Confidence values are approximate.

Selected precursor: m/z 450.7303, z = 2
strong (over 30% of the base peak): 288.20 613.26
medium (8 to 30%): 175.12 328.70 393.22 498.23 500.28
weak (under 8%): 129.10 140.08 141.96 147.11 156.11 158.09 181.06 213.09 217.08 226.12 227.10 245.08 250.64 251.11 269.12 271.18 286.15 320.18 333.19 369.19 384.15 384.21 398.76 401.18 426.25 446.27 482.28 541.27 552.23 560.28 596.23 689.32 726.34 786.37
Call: DERPDLR
Est. probability: 0.99
Competing matches: n/a
Theoretical neutral mass: 899.4461 Da
Precursor mass error: -0.1 ppm
Explained intensity: 86%
Bond coverage: 6 of 6
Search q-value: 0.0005
Protein: D-arabinitol dehydrogenase ArbD, putative (AFUA_5G08900, Q4WUL7)
Location: 339-345
Peptide ends: one end was not made by the enzyme
Labelled peaks: y1-NH3 = 158.09 | y1 = 175.12 | internal PD = 213.09 | a2 = 217.08 | b2 = 245.08 | y4++ = 250.64 | y2-NH3 = 271.18 | internal ER = 286.15 | y2 = 288.20 | y5-NH3++ = 320.18 | y5++ = 328.70 | internal RPD = 369.19 | b3-NH3 = 384.15 | y6-H2O++ = 384.21 | y6++ = 393.22 | b3 = 401.18 | b4 = 498.23 | y4 = 500.28 | b5-NH3 = 596.23 | b5 = 613.26 | b6 = 726.34

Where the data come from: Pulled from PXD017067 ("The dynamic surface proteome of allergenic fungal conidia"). Sample conditions: material: resting conidia. Proteins were subjected to digestion with trypsin. The instrument was Q Exactive.